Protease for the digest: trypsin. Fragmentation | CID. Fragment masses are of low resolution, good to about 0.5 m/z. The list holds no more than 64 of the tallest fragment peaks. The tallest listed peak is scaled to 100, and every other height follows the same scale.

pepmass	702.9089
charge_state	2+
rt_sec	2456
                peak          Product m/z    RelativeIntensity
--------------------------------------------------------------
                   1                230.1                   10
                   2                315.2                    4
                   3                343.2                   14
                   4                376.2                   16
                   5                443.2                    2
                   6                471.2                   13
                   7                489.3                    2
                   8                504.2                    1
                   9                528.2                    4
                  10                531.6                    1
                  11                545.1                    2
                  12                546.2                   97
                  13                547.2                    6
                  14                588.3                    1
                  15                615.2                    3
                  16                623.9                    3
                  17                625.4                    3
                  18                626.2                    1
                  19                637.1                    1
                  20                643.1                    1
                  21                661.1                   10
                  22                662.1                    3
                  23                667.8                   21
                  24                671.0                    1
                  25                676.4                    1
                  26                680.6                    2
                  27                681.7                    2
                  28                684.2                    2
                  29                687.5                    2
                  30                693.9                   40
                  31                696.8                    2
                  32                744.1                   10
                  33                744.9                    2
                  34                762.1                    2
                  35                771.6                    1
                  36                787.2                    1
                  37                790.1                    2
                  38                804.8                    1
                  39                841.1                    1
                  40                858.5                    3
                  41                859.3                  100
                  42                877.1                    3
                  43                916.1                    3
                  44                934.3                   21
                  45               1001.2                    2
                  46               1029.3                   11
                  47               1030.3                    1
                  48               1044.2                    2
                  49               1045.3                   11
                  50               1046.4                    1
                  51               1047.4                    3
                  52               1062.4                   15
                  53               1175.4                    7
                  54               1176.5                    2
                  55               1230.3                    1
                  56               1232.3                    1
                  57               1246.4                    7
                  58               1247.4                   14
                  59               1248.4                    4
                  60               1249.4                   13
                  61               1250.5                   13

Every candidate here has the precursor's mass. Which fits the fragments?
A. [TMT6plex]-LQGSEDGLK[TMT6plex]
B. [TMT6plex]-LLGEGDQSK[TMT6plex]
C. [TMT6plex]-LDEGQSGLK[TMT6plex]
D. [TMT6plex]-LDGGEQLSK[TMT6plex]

Choice A ([TMT6plex]-LQGSEDGLK[TMT6plex]). Totals of matched b and y ions: 17 for A, 5 for B, 9 for C and 5 for D.

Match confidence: confident, 99%
What each peak is: 315.2 -> a1, 343.2 -> b1, 376.2 -> y1, 471.2 -> b2, 546.2 -> y3, 547.2 -> y3 13C, 615.2 -> b4, 661.1 -> y4, 662.1 -> y4 13C, 693.9 -> p-H2O++, 744.1 -> b5, 859.3 -> b6, 934.3 -> y7, 1029.3 -> b8, 1030.3 -> b8 13C, 1045.3 -> y8-NH3, 1046.4 -> y8-NH3 13C, 1062.4 -> y8